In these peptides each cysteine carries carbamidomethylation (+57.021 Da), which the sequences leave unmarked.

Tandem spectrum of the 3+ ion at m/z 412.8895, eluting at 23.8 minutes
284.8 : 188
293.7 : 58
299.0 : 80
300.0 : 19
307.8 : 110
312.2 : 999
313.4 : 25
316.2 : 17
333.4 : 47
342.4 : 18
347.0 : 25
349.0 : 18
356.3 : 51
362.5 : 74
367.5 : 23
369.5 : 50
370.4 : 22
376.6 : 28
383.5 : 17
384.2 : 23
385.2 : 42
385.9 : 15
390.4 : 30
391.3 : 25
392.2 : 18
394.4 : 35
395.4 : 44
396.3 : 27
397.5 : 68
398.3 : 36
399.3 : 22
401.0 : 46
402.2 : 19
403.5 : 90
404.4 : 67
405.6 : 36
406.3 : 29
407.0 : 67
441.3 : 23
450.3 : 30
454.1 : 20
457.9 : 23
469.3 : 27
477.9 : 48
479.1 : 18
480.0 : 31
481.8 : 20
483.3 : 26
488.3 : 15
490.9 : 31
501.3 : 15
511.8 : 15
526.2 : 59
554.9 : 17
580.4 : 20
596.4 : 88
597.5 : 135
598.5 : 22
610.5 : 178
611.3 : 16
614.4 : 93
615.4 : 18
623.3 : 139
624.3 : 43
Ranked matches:
  QKPLFPGMYR - confident, 99%
Modified residues: none; Elemental formula: C58H89N15O13S; Calculated monoisotopic mass: 1235.6485 Da; Cleavages seen: 3 of 9; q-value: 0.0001; Protein match: Short-chain dehydrogenase, putative (Tb08.11J15.120, Q57YP3); Precursor neutral mass: 1235.647 Da
Peak labels: 299.0 = b5-H2O^2, 307.8 = b5^2, 312.2 = y5^2, 469.3 = y3, 526.2 = y4, 596.4 = b5-H2O, 614.4 = b5, 615.4 = b5+i, 623.3 = y5, 624.3 = y5+i

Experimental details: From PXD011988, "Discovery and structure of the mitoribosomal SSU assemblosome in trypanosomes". The sample was sourced from Trypanosoma brucei brucei TREU927. Reduction (TCEP), alkylation (iodoacetamide), Lys-C and trypsin digestion, Sep-Pak tC18 cleanup; LC-MS/MS on LTQ Orbitrap Elite, 120,000 resolution MS1, ion trap fragmentation. Experimental condition: strain: TREU927; material: affinity-purified mitoribosomal small subunit assembly intermediate. The proteins underwent trypsin digestion. The experiment used LTQ Orbitrap Elite as its mass spectrometer. Low-resolution MS/MS; allow 0.5 m/z on fragment masses.